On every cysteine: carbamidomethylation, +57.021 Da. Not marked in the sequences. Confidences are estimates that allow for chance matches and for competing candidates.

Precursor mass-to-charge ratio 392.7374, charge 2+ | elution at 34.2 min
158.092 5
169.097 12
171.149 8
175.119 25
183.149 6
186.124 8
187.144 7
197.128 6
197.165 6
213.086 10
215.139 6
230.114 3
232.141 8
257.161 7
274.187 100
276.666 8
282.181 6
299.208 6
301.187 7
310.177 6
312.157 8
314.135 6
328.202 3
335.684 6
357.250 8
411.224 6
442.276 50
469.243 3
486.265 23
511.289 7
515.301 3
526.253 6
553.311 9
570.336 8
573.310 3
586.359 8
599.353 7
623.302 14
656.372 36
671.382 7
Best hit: KGLPDVR
How sure: high
Next best: -
Error: -0.1 ppm
Bonds covered: 5 of 6
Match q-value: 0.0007
Source protein: Phosphomethylpyrimidine synthase (thiC, Q9HUJ2)
Taxon: Pseudomonas aeruginosa
Observed mass: 783.460 Da
Residues the ladder does not order: P4-D5
Assigned peaks:
y1 175.12
y2 274.19
y4 486.27
y5 599.35
y6 656.37
b2 186.12
b3 299.21
b5 511.29
y1-NH3 158.09
y2-NH3 257.16
y4-NH3 469.24
b2-NH3 169.10
b3-NH3 282.18
int(PD) 213.09
int(PDV) 312.16

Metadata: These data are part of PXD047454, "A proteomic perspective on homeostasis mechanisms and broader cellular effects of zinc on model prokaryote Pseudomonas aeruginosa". The sample originates from Pseudomonas aeruginosa PAO1. Sample details: material: cells; medium: M9 minimal medium; time: 16 h (mid-log phase). Digestion protease: trypsin. Mass spectrometer used: Q Exactive.